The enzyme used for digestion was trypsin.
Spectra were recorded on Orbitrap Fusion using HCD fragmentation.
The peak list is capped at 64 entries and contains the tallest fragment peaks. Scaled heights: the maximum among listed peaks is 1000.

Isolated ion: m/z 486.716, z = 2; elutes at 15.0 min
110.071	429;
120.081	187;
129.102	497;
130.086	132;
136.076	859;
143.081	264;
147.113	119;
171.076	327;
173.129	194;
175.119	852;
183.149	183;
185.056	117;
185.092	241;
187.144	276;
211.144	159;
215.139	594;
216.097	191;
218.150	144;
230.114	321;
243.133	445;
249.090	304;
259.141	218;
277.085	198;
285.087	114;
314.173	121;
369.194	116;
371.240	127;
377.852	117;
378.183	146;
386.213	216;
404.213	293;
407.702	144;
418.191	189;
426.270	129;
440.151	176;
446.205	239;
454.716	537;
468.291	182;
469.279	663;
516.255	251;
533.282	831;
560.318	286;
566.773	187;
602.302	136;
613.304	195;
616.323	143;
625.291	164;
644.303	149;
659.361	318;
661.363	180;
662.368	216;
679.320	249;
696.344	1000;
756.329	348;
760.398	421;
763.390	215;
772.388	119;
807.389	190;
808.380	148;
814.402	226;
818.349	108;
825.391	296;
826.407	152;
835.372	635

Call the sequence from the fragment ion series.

A precursor at m/z 486.716 with charge 2+ means a neutral mass of 971.417 Da.

y ions in order from the C-terminus, measured from water plus a proton (19.018):
y2 230.114: +211.096 = maybe N + P; order not shown
y3 386.213: +156.099 = R
y4 533.282: +147.069 = F
y5 696.344: +163.062 = Y
y6 825.391: +129.047 = E
Last y -> MH+ (whole peptide): 147.03 = M(+15.99)

b series, read from the N-terminus, beginning at a proton (1.007):
b2 277.085: +276.078 = maybe E + M(+15.99); order not shown
b3 440.151: +163.066 = Y

Result: M(+15.99)EYFR(211.096 Da), incomplete where a mass is shown.

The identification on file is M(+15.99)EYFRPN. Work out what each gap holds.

PN accounts for the 211.096 gap (calc. 211.096).
Calculated mass 971.417 Da; observed 971.417 Da.

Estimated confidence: confident, 99%
Peak annotations:
120.08,imm. F
136.08,imm. Y
230.11,y2
249.09,a2
277.09,b2
369.19,y3-NH3
386.21,y3
440.15,b3
454.72,p-CH4SO^2+
516.26,y4-NH3
533.28,y4
679.32,y5-NH3
696.34,y5
807.39,y6-H2O
825.39,y6